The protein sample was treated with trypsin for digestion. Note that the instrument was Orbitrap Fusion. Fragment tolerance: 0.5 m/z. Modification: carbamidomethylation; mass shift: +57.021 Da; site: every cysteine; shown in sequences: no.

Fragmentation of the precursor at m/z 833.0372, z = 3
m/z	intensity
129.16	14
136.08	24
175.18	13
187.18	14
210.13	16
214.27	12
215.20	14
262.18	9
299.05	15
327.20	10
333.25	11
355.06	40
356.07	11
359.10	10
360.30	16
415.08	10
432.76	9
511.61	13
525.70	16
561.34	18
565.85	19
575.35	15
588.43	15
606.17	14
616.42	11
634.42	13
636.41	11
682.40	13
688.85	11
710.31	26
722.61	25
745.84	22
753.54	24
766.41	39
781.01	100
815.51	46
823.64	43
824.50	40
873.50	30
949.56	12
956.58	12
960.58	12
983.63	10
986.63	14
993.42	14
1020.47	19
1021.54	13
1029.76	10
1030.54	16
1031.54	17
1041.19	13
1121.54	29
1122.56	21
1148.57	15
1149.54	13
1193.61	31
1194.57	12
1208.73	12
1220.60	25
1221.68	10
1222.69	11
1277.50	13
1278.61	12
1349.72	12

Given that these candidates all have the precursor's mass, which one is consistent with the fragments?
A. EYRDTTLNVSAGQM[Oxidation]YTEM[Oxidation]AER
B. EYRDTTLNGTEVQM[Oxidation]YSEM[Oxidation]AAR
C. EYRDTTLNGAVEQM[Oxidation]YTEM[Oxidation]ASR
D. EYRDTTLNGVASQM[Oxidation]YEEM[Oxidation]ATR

Selected: C, EYRDTTLNGAVEQM[Oxidation]YTEM[Oxidation]ASR. Ion types: b and y; matched: 5 for A, 5 for B, 17 for C and 10 for D.

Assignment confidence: 99%
Marked peaks:
mz,ion
136.08,Y immonium
175.18,y1
262.18,y2
333.25,y3
525.70,b9^2+
561.34,b10^2+
688.85,y11^2+
710.31,y6
766.41,b6
873.50,y7
993.42,b8
1020.47,y8
1021.54,y8 isotope
1121.54,b10
1122.56,b10 isotope
1148.57,y9
1149.54,y9 isotope
1220.60,b11
1221.68,b11 isotope
1277.50,y10
1278.61,y10 isotope
1349.72,b12